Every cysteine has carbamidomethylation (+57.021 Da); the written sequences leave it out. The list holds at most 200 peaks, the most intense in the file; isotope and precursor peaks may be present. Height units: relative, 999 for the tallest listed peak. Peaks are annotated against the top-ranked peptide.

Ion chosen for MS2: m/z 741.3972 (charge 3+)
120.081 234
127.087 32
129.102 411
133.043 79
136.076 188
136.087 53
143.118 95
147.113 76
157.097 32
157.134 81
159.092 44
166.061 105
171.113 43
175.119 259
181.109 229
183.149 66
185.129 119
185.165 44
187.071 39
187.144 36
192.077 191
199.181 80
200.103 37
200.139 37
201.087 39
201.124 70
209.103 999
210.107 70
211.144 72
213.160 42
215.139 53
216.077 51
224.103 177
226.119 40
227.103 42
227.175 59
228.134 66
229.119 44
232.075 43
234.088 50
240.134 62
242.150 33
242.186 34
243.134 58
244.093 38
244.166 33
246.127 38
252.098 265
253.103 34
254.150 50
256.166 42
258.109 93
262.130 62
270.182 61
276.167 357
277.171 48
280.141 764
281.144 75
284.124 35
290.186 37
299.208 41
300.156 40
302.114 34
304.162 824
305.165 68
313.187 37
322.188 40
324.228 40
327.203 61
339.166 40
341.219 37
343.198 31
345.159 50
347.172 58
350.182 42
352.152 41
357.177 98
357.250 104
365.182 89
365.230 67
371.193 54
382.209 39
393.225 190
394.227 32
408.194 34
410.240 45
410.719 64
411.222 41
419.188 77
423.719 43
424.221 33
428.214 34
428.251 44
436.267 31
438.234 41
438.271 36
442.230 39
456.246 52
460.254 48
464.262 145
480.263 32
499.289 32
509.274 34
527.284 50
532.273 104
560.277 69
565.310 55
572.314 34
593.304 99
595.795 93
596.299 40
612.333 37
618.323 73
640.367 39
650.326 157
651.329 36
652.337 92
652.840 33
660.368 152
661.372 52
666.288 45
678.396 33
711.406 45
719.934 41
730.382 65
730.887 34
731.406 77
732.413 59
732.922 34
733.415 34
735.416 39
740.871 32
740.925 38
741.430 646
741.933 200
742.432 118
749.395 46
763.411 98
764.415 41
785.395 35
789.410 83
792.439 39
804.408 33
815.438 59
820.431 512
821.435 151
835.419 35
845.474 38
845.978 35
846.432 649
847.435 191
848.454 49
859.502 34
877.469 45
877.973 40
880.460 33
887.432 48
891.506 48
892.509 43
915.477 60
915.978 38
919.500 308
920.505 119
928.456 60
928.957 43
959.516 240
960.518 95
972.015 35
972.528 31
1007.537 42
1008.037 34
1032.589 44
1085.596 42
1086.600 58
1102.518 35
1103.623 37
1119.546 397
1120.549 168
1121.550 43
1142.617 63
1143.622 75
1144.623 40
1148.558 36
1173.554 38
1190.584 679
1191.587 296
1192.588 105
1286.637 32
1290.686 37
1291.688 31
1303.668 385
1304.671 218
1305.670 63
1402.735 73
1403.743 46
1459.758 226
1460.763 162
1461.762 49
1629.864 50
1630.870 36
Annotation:
129.102  GV-CO internal
133.043  immonium C(cam)
143.118  GL-CO internal
157.097  GV internal
157.134  AL-CO internal
171.113  GL internal
175.119  y1
181.109  a2
185.129  AL internal
185.165  VI-CO internal
187.071  EG internal
201.087  AE internal
201.124  LD-CO internal
209.103  b2
210.107  b2 M+1
213.160  VI internal
228.134  GLG internal
229.119  LD internal
232.075  AC internal
242.186  KL internal
256.166  ALA internal
258.109  AEG internal
262.130  b3-H2O
270.182  LGV internal
280.141  b3
281.144  b3 M+1
300.156  EGL internal
304.162  y2
305.165  y2 M+1
322.188  HAL internal
327.203  GLGV internal
341.219  GVIA internal
345.159  IAC internal
357.177  EGLG internal
365.230  a4
371.193  LAEG internal
382.209  b8++
393.225  b4
394.227  b4 M+1
410.719  b9++
411.222  b9++ M+1
419.188  y3
423.719  y7++
424.221  y7++ M+1
428.251  IGEK internal
436.267  a5
460.254  b10++
464.262  b5
480.263  y8++
532.273  y4
560.277  y9++
565.310  a6
593.304  b6
595.795  y10++
596.299  y10++ M+1
650.326  b7
651.329  b7 M+1
652.337  y11++
652.840  y11++ M+1
660.368  y5
661.372  y5 M+1
730.382  y13++
730.887  y13++ M+1
735.416  a8
763.411  b8
764.415  b8 M+1
789.410  y6
792.439  a9
815.438  y15++
820.431  b9
821.435  b9 M+1
846.432  y7
847.435  y7 M+1
891.506  a10
892.509  a10 M+1
915.477  y17++
915.978  y17++ M+1
919.500  b10
920.505  b10 M+1
959.516  y8
960.518  y8 M+1
972.015  y18++
1007.537  y19++
1008.037  y19++ M+1
1032.589  b11
1102.518  y9-NH3
1103.623  b12
1119.546  y9
1120.549  y9 M+1
1121.550  y9 M+2
1173.554  y10-NH3
1190.584  y10
1191.587  y10 M+1
1192.588  y10 M+2
1286.637  y11-NH3
1303.668  y11
1304.671  y11 M+1
1305.670  y11 M+2
1402.735  y12
1403.743  y12 M+1
1459.758  y13
1460.763  y13 M+1
1461.762  y13 M+2
1629.864  y15
1630.870  y15 M+1
Possible sequences: {"AHALAEGLGVIACIGEKLDER": "99%"}
Mods: only the fixed ones
Monoisotopic mass: 2221.1525 Da
Explained intensity: 68%
Protein match: Triosephosphate isomerase (TPI1, P60174)
Order not fixed by the main ion series: A1-H2

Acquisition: The specimen is from Homo sapiens. Experimental condition: clinical group: histologically normal; time: adult; material: natural killer cells; extract: basic reversed-phase peptide fractionation; method: basic reversed-phase fractionation, LTQ Orbitrap Elite; fraction: 24. Dissociation method: HCD.